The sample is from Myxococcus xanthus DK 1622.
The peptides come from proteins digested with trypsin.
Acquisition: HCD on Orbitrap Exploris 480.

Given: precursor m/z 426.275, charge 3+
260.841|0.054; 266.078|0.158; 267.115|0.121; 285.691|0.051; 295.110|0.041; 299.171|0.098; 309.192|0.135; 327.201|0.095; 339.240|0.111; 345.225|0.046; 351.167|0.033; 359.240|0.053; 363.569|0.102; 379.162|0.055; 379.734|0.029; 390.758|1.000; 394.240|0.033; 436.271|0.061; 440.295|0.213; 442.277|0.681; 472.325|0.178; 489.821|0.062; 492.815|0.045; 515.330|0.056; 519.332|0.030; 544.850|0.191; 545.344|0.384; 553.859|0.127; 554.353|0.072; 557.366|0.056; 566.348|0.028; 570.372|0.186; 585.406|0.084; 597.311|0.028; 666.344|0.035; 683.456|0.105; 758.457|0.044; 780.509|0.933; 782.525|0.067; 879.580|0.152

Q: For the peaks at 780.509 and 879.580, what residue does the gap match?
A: That is a gap of 99.071, so it matches valine (V) (residue mass 99.068).

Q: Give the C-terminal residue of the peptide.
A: Arginine, written R.

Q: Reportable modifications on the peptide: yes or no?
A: None.

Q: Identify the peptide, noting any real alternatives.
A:
1. GLQVVPLKPGLR	99%

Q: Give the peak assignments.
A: 285.691 = y5 2+; 299.171 = b3; 327.201 = internal-QVV; 339.240 = internal-PLK; 345.225 = y3; 390.758 = y7 2+; 440.295 = y8 2+; 442.277 = y4; 489.821 = y9 2+; 545.344 = y10-NH3 2+; 553.859 = y10 2+; 570.372 = y5; 683.456 = y6; 780.509 = y7; 879.580 = y8

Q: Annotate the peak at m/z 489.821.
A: At m/z 489.821 the ion is y9 2+, which denotes the last 9 residues (VVPLKPGLR), charge 2+.

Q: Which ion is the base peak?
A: The peak at m/z 390.758 is the ion y7 2+, which here means the last 7 residues (PLKPGLR), charge 2+.

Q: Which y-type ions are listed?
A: y3, y4, y5, y6, y7, y8, y9 and y10.